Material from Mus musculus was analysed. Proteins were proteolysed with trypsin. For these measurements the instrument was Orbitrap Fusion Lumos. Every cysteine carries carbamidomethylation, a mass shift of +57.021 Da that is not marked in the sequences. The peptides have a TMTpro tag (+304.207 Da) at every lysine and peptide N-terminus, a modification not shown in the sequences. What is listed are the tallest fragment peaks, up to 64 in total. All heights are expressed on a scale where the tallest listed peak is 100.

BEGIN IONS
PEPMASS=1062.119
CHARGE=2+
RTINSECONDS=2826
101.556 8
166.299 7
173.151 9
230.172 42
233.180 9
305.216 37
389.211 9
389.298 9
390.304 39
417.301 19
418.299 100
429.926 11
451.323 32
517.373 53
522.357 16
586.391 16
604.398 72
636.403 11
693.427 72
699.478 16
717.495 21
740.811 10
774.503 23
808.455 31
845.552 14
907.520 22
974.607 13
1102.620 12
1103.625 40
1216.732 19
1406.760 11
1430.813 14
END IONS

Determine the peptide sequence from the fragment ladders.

Precursor: m/z 1062.119; charge: 2+; neutral mass: 2122.223 Da.

Starting from water plus a proton (19.018), the y series reads from the C-terminus:
y1 451.323: +432.305 = K(+304.21)
y2 522.357: +71.034 = A
y3 636.403: +114.046 = N
y4 693.427: +57.024 = G
y5 808.455: +115.028 = D
y6 907.520: +99.065 = V
y? 1406.760: +499.240 = an unassigned stretch
From the last y ion to the intact peptide (MH+): 716.47 = an unassigned stretch

Starting from a proton (1.007), the b series reads from the N-terminus:
b1 418.299: +417.292 = L/I with the terminal +304.21
b2 517.373: +99.074 = V
b3 604.398: +87.025 = S
b4 717.495: +113.097 = L/I
b5 774.503: +57.008 = G
b6 845.552: +71.049 = A
b7 974.607: +129.055 = E
b9 1216.732: +242.125 = a gap consistent with E + L/I
b11 1430.813: +214.081 = a gap consistent with D + V

So far the sequence reads LVSLGAE(242.125 Da)VDGNAK, with masses in place of the unread parts. L is written for L/I.

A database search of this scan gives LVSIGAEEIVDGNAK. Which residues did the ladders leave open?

242.125 Da is EI, whose residues add up to 242.127.
Peptide mass: 2122.213 Da (calculated).

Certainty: very high, 99%
Peak annotations: 305.216 -> cleaved tag; 390.304 -> a(1); 418.299 -> b(1); 451.323 -> y(1); 517.373 -> b(2); 522.357 -> y(2); 586.391 -> b(3)-H2O; 604.398 -> b(3); 636.403 -> y(3); 693.427 -> y(4); 699.478 -> b(4)-H2O; 717.495 -> b(4); 774.503 -> b(5); 808.455 -> y(5); 845.552 -> b(6); 907.520 -> y(6); 974.607 -> b(7); 1103.625 -> b(8); 1216.732 -> b(9); 1406.760 -> y(11); 1430.813 -> b(11)